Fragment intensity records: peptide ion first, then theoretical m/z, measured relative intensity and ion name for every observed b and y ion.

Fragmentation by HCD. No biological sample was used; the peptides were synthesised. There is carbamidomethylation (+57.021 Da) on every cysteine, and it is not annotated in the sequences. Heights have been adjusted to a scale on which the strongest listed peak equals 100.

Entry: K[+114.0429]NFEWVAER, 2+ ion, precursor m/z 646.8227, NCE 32
1) 936.457[100] [y7]
2) 1050.500[62] [y8]
3) 660.346[58] [y5]
4) 789.389[56] [y6]
5) 375.199[36] [y3]
6) 474.267[31] [y4]
7) 175.119[28] [y1]
8) 357.188[11] [b2]
9) 504.257[10] [b3]
10) 304.162[9] [y2]
11) 918.447[6] [b6]
12) 633.299[5] [b4]
13) 819.378[4] [b5]

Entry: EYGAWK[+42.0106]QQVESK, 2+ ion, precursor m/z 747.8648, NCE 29
1) 888.479[100] [y7]
2) 1074.558[75] [y8]
3) 718.373[65] [y6]
4) 1202.616[52] [y10]
5) 234.145[44] [y2]
6) 537.783[37] [y8^2+]
7) 363.187[31] [y3]
8) 590.314[29] [y5]
9) 462.256[27] [y4]
10) 350.135[21] [b3]
11) 573.301[15] [y9^2+]
12) 1145.595[15] [y9]
13) 683.344[11] [y11^2+]
14) 147.113[10] [y1]
15) 293.113[10] [b2]
16) 421.172[10] [b4]
17) 444.743[7] [y7^2+]
18) 607.251[7] [b5]
19) 777.357[7] [b6]
20) 601.812[6] [y10^2+]
21) 905.415[3] [b7]
22) 1033.474[3] [b8]
23) 1132.542[3] [b9]
24) 1365.680[1] [y11]

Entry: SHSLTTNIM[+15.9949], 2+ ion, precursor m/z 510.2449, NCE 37
1) 166.053[100] [y1]
2) 225.098[62] [b2]
3) 312.130[29] [b3]
4) 279.137[15] [y2]
5) 526.262[11] [b5]
6) 627.310[10] [b6]
7) 425.214[8] [b4]
8) 741.353[8] [b7]

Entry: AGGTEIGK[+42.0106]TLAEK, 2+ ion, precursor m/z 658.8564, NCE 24
1) 788.451[100] [y7]
2) 901.535[43] [y8]
3) 416.178[22] [b5]
4) 1030.578[20] [y9]
5) 529.262[18] [b6]
6) 561.324[18] [y5]
7) 347.193[16] [y3]
8) 287.135[11] [b4]
9) 731.430[11] [y6]
10) 147.113[8] [y1]
11) 276.155[8] [y2]
12) 460.277[8] [y4]
13) 566.316[6] [y10^2+]
14) 594.827[6] [y11^2+]
15) 623.338[4] [y12^2+]
16) 756.389[4] [b8]
17) 186.087[3] [b3]
18) 1170.600[3] [b12]
19) 129.066[2] [b2]
20) 451.271[2] [y8^2+]
21) 515.793[2] [y9^2+]
22) 857.436[2] [b9]
23) 970.520[2] [b10]
24) 1041.557[2] [b11]
25) 1131.626[2] [y10]
26) 1188.647[2] [y11]

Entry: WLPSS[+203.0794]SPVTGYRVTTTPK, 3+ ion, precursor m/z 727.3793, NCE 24
1) 940.984[100] [y16^2+]
2) 300.171[29] [b2]
3) 244.166[2] [y2]
4) 660.370[2] [y12^2+]
5) 892.457[2] [y15^2+]
6) 848.941[1] [y14^2+]